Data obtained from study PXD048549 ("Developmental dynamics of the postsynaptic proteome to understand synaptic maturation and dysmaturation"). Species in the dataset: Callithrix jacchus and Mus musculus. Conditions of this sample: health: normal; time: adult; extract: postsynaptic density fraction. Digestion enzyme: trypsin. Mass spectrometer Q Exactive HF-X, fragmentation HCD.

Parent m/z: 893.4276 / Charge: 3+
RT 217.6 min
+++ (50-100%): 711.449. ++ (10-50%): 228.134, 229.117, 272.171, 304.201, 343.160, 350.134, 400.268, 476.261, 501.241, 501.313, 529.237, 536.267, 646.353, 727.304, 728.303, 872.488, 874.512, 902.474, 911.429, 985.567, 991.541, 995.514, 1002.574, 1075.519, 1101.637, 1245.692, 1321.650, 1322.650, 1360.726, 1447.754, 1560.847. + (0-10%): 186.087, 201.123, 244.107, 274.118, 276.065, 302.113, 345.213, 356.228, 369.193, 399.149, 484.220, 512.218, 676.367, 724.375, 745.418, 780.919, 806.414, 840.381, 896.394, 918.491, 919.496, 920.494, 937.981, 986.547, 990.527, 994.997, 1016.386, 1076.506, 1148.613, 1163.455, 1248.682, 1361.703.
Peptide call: GGLDWC(cm)NAGWLSDGSVQYPITKPR (confident)
PTMs: carboxymethylation on C6
Chemical formula: C119H176N32O37S
Theoretical neutral mass: 2677.2595 Da
Explained intensity: 59%
Bonds covered: 17 of 23
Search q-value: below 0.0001
Neutral mass: 2677.261 Da
Interpreted peaks: y2 272.17 | y3 400.27 | y4 501.31 | y6 711.45 | y6++ 356.23 | y7 874.51 | y8 1002.57 | y9 1101.64 | y11 1245.69 | y12 1360.73 | y13 1447.75 | y13++ 724.38 | y14 1560.85 | y14++ 780.92 | y16++ 902.47 | y17++ 937.98 | y18++ 995.00 | y19++ 1075.52 | b3 228.13 | b4 343.16 | b5 529.24 | a5 501.24 | internal NA 186.09 | internal LS 201.12 | internal LD 229.12 | internal GW 244.11 | internal DW-CO 274.12 | internal C(cm)N 276.07 | internal DW 302.11